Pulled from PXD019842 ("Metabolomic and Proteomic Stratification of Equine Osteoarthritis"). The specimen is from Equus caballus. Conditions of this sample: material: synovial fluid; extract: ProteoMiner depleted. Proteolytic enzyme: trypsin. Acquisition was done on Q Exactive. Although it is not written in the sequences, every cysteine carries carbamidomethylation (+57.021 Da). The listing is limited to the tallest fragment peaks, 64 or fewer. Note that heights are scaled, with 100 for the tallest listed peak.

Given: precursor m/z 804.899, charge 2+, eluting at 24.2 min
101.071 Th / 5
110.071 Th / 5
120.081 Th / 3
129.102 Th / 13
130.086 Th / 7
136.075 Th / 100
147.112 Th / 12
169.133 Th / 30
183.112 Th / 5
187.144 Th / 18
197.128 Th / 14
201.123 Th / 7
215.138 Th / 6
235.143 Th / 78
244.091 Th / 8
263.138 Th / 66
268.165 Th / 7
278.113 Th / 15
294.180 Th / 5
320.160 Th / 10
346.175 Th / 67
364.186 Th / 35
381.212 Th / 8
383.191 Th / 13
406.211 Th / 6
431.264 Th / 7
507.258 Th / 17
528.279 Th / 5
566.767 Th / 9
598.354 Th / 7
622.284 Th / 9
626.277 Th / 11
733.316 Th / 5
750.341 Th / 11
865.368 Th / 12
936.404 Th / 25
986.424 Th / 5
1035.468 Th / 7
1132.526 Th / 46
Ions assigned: y1 147.112, y3 406.211, y4 507.258, y5 622.284, y6 750.341, y7 865.368, y8 936.404, y9 1035.468, y10 1132.526, y10++ 566.767, b2 263.138, b3 364.186, y1-H2O 129.102, y1-NH3 130.086, y6-NH3 733.316, b3-H2O 346.175, a2 235.143, int PV-CO 169.133, int VT-H2O 183.112, int TL-CO 187.144, int PV 197.128, int VT 201.123, int TL 215.138, int DQ 244.091, int PVA 268.165, int PVAD 383.191, int PVADQD 626.277, Q immonium 101.071, Y immonium 136.075
Potential peptides:
- YVTLPVADQDTCVK 99%
Mods: only the fixed ones | Intensity explained: 90% | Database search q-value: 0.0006 | Organism: Equus caballus | Precursor neutral mass: 1607.783 Da